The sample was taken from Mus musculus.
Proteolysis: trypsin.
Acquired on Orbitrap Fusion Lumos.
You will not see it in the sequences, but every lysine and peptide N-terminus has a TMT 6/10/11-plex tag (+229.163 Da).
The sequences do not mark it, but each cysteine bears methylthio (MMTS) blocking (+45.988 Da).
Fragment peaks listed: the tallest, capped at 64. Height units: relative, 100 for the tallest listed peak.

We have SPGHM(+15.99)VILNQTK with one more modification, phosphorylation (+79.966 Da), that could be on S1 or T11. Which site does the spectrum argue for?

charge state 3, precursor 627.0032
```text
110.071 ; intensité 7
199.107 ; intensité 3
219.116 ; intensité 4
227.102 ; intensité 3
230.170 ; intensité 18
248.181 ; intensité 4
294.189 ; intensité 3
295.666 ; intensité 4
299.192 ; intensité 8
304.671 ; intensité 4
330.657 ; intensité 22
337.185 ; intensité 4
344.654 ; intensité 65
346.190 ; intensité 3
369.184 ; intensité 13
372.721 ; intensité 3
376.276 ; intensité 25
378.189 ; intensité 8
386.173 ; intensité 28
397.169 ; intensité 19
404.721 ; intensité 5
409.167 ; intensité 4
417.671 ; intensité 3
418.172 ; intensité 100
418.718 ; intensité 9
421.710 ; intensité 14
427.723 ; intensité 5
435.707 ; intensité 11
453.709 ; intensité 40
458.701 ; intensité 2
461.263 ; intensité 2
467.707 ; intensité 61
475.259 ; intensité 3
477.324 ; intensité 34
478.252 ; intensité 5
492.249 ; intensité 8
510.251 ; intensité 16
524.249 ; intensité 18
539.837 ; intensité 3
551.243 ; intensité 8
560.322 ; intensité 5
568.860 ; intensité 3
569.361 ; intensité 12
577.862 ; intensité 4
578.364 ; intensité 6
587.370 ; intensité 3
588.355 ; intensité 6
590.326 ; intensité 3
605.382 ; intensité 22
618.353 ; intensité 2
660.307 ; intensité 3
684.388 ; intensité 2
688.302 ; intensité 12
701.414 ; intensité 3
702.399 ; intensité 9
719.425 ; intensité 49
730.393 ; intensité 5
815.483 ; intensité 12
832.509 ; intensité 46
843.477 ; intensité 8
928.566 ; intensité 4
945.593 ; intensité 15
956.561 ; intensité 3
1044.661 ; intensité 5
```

The site is S1, that is, S(+79.97)PGHM(+15.99)VILNQTK. Compatible with b4²⁺ at 344.654, b5²⁺ at 418.172 and b6²⁺ at 467.707: S1. Not compatible: T11.

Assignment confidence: near certain, 99%
Peak labels:
- imm. H, 110.071
- cleaved tag, 230.170
- y3-H2O²⁺, 294.189
- b4-H3PO4²⁺, 295.666
- b4²⁺, 344.654
- b5-H3PO4²⁺, 369.184
- y1, 376.276
- b1, 397.169
- b5-H2O²⁺, 409.167
- b5²⁺, 418.172
- b6-H3PO4²⁺, 418.718
- b6-H2O²⁺, 458.701
- b6²⁺, 467.707
- b7-H3PO4²⁺, 475.259
- y2, 477.324
- b7²⁺, 524.249
- b3, 551.243
- y3-H2O, 587.370
- y3-NH3, 588.355
- b4-H3PO4, 590.326
- y3, 605.382
- a4, 660.307
- y10-H2O²⁺, 684.388
- b4, 688.302
- y4-H2O, 701.414
- y4-NH3, 702.399
- y4, 719.425
- y5-NH3, 815.483
- y5, 832.509
- y6-NH3, 928.566
- y6, 945.593
- y7, 1044.661